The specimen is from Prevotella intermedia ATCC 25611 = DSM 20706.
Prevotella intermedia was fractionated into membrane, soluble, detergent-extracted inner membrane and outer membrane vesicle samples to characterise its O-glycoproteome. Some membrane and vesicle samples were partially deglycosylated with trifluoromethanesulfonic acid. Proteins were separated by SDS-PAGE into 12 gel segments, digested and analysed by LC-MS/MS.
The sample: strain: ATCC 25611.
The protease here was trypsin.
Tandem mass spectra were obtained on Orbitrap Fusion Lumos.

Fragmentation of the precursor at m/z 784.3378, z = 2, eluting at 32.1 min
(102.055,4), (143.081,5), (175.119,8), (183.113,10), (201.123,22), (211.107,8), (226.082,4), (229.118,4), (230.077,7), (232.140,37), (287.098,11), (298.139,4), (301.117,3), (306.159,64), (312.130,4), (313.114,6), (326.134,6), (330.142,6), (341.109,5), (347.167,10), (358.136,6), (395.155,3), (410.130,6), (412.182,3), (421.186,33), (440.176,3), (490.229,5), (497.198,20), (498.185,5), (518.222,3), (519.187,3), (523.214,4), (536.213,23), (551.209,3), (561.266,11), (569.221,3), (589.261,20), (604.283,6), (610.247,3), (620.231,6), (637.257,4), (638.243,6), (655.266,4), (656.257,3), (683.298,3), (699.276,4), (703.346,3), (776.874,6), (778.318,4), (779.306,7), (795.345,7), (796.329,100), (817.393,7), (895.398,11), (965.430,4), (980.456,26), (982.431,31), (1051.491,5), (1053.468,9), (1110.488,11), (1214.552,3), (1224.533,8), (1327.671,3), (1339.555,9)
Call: EVDNGASVPYN[Deamidated]DMR (0.99)
Theoretical neutral mass: 1566.6620 Da
Precursor error: -0.6 ppm
Matched intensity: 65%
Bond coverage: 12 of 13
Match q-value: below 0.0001
Precursor neutral mass: 1566.661 Da
Marked peaks: 796.329 = y6 | 306.159 = y2 | 421.186 = y3 | 982.431 = y8 | 536.213 = y4 | 201.123 = a2 | 497.198 = b5-H2O | 1110.488 = y10 | 287.098 = DNG internal | 895.398 = y7 | 1339.555 = y12 | 1053.468 = y9 | 211.107 = b2-H2O | 175.119 = y1 | 1224.533 = y11 | 230.077 = DN internal | 779.306 = y6-NH3 | 326.134 = b3-H2O | 358.136 = DNGA internal | 330.142 = NGAS internal | 498.185 = b5-NH3 | 229.118 = b2 | 778.318 = y6-H2O | 102.055 = a1 | 655.266 = b7-H2O | 699.276 = y5 | 440.176 = b4-H2O | 569.221 = b6-NH3 | 519.187 = y4-NH3 | 656.257 = b7-NH3